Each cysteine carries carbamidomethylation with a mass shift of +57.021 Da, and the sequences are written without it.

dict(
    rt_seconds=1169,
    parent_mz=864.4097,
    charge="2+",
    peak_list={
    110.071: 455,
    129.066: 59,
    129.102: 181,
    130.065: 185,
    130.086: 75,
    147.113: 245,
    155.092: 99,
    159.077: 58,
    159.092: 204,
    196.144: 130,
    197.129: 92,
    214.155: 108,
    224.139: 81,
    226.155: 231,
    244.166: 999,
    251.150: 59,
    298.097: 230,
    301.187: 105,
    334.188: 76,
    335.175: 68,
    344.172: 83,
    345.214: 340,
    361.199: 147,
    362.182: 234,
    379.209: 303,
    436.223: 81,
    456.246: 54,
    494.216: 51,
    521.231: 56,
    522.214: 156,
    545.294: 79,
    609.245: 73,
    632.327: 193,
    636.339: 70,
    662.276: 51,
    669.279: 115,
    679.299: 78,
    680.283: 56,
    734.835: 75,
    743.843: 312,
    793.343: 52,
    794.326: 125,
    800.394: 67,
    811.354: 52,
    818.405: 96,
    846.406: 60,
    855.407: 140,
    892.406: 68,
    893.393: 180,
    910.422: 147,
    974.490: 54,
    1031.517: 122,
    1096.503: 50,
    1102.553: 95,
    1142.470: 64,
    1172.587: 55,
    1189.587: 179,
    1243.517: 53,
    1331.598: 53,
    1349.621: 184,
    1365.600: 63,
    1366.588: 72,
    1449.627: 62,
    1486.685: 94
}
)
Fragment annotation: 244.166 -> y2, 110.071 -> imm H, 345.214 -> y3, 743.843 -> y14 2+, 379.209 -> b3, 147.113 -> y1, 362.182 -> b3-NH3, 226.155 -> y2-H2O, 298.097 -> internal-HC, 159.092 -> imm W, 632.327 -> y6, 1349.621 -> y13, 129.102 -> y1-H2O, 893.393 -> b9-NH3, 1189.587 -> y12, 522.214 -> b4-NH3, 361.199 -> b3-H2O, 910.422 -> b9, 855.407 -> precursor-H2O 2+, 794.326 -> b8-NH3, 1031.517 -> y10, 214.155 -> a2, 818.405 -> y7, 1102.553 -> y11, 1486.685 -> y14, 224.139 -> b2-H2O, 545.294 -> y5, 679.299 -> b6-H2O, 734.835 -> y14-H2O 2+, 130.086 -> y1-NH3, 609.245 -> b5-NH3, 1366.588 -> b13-NH3, 892.406 -> b9-H2O, 1365.600 -> b13-H2O, 251.150 -> internal-IH, 129.066 -> internal-AG, 159.077 -> internal-SA, 521.231 -> b4-H2O, 680.283 -> b6-NH3, 456.246 -> y4-H2O, 974.490 -> y9, 1331.598 -> y13-H2O, 811.354 -> b8, 793.343 -> b8-H2O, 1096.503 -> b10
Ranked matches:
* QIHCSAGGVWSAETPK (prob. 99%)
Calculated monoisotopic mass: 1726.8097 Da
Share of listed intensity explained: 82%
Bonds covered: 13 of 15
Precursor neutral mass: 1726.805 Da
Residues whose order the peaks leave open: Q1-I2, A12-E13

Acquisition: The proteins were cleaved with trypsin. Acquired on Q Exactive.